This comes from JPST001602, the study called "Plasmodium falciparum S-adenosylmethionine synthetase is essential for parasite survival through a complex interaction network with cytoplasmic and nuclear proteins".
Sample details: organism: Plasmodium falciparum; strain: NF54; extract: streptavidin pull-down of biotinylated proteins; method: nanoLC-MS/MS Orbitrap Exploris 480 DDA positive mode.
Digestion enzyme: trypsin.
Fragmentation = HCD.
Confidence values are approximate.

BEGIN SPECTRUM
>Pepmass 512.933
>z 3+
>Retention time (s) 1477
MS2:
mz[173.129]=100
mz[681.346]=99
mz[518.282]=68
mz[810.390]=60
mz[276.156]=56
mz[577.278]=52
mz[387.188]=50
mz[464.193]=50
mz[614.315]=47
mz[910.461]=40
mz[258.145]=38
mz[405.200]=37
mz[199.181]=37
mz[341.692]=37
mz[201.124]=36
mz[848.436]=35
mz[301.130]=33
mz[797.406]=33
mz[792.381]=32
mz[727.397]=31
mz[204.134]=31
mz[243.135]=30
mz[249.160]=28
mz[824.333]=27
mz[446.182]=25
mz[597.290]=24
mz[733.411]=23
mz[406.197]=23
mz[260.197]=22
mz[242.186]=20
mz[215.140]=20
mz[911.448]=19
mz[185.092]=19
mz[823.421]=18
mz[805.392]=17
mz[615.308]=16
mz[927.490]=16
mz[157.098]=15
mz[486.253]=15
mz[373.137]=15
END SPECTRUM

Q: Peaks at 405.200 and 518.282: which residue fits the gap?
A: The two peaks differ by 113.082; this matches leucine or isoleucine (L/I), residue mass 113.084.

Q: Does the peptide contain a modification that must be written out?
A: Nope.

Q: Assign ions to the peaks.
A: {"y2 +EK": 276.16, "y3 +E": 405.20, "y4 +L": 518.28, "y5 +Y": 681.35, "y6 +E": 810.39, "b2 +LK": 242.19, "b4 +ED": 486.25, "b5 +Q": 614.32, "b6 +L": 727.40, "y2-H2O": 258.15, "y3-H2O": 387.19, "y6-H2O": 792.38, "b5-NH3": 597.29, "internal-LE-CO": 215.14, "internal-LE": 243.14, "internal-EDQ": 373.14, "internal-LEY": 406.20}

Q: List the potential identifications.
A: LKEDQLEYLEEK, probability 99%

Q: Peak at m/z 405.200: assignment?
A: mz=405.200; ion=y3; description=the last 3 residues (EEK), charge 1+

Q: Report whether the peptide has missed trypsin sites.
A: 1: after K2.